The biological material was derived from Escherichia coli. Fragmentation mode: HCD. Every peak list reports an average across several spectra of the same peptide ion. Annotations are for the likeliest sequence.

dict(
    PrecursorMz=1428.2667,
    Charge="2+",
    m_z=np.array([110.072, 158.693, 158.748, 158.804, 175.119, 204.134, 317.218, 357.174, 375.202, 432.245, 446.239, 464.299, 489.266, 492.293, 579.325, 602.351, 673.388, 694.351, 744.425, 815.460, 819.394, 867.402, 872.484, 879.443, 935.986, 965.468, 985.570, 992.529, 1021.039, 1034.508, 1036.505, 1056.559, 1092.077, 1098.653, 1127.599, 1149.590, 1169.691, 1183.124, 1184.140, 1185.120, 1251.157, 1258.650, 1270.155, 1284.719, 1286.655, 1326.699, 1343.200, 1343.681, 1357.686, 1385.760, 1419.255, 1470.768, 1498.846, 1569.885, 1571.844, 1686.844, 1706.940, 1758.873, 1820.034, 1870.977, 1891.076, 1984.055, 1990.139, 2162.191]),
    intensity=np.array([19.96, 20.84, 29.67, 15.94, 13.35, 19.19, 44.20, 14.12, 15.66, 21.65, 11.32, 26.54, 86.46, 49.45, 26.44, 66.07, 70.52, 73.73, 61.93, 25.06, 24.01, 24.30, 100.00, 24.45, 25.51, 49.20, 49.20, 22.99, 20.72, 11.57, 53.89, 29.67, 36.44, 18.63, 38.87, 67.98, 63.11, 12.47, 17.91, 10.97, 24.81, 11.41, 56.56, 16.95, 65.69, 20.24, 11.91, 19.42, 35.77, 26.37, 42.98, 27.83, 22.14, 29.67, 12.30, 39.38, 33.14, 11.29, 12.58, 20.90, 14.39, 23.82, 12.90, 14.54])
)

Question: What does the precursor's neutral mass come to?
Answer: 2854.519 Da, calculated as (m/z − 1.00728) × 2.

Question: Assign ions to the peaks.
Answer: 204.134 y2 +GK | 317.218 y3 +I | 432.245 y4 +D | 489.266 y5 +G | 602.351 y6 +L | 673.388 y7 +A | 744.425 y8 +A | 815.460 y9 +A | 872.484 y10 +G | 985.570 y11 +L | 1098.653 y12 +L | 1169.691 y13 +A | 1284.719 y14 +D | 1385.760 y15 +T | 1498.846 y16 +L | 1569.885 y17 +A | 1706.940 y18 +H | 1820.034 y19 +L | 1891.076 y20 +A | 1990.139 y21 +V | 2162.191 y23 +GD | 1251.157 y26++ +HSD | 492.293 b5 | 579.325 b6 +S | 694.351 b7 +D | 965.468 b10 +GDV | 1036.505 b11 +A | 1149.590 b12 +L | 1286.655 b13 +H | 1357.686 b14 +A | 1470.768 b15 +L | 1686.844 b17 +TD | 879.443 b18++ +A | 1870.977 b19 +L | 935.986 b19++ | 1984.055 b20 +L | 992.529 b20++ | 1021.039 b21++ +G | 1056.559 b22++ +A | 1092.077 b23++ +A | 1127.599 b24++ +A | 1184.140 b25++ +L | 1270.155 b27++ +GD | 1326.699 b28++ +I | 464.299 a5 | 1258.650 a13 | 1419.255 precursor-H2O++ | 357.174 internal ALGD | 110.072 immonium H

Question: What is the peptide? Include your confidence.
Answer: GLLAHSDGDVALHALTDALLGAAALGDIGK - firm, 99%

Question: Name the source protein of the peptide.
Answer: 2-C-methyl-D-erythritol 2,4-cyclodiphosphate synthase (ispF, P62617), residues 30 to 59.

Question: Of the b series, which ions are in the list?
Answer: b5, b6, b7, b10, b11, b12, b13, b14, b15, b17, b18, b19, b20, b21, b22, b23, b24, b25, b27 and b28.

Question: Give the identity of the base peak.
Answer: Ion y10 is the peak at m/z 872.484: the last 10 residues (GAAALGDIGK), charge 1+.